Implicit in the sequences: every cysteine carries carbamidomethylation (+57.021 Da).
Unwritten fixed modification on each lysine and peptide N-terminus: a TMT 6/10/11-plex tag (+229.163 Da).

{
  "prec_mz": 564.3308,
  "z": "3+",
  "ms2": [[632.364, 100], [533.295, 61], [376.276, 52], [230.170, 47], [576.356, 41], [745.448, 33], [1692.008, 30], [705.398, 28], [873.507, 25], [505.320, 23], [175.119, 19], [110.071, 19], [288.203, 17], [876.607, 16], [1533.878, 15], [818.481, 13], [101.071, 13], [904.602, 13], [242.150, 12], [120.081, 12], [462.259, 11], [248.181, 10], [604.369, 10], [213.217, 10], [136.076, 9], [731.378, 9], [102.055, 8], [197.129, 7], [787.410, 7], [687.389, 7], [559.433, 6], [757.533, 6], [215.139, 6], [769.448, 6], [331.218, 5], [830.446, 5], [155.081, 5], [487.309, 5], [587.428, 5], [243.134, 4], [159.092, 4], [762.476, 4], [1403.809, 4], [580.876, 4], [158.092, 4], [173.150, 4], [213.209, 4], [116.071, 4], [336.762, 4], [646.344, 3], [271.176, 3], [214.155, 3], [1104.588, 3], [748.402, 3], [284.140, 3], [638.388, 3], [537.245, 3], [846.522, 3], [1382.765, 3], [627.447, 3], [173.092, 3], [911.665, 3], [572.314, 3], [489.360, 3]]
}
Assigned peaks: 101.07 is Q immonium, 102.06 is E immonium, 214.16 is internal LQ-CO, 215.14 is internal IE-CO, 230.17 is cleaved tag, 242.15 is internal LQ, 243.13 is internal IE, 331.22 is b1, 376.28 is y1, 462.26 is b2, 487.31 is y2-H2O, 505.32 is y2, 533.30 is b3, 576.36 is y3, 604.37 is a4, 632.36 is b4, 687.39 is y4-H2O, 705.40 is y4, 745.45 is b5, 818.48 is y5, 873.51 is b6
Candidate: TMAVLQIEAEK
Chance of being right: 0.99
Modifications: only the fixed ones; Precursor error: -2.1 ppm; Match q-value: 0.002; Taxon: Homo sapiens; Precursor neutral mass: 1689.971 Da; Order not shown by the fragments: none

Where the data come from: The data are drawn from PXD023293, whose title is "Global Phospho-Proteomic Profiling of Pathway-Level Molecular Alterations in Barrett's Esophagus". Species: Homo sapiens. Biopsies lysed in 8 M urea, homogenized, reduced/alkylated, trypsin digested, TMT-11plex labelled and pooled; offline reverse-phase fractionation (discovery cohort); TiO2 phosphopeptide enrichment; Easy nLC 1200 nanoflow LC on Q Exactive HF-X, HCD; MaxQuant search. Experimental condition: material: esophageal biopsy; multiplexed: Barrett's esophagus, paired adjacent normal and non-Barrett's control biopsies. Digestion: trypsin. The instrument was Q Exactive HF-X. Charge deconvolution was applied to those fragments whose charge was readable.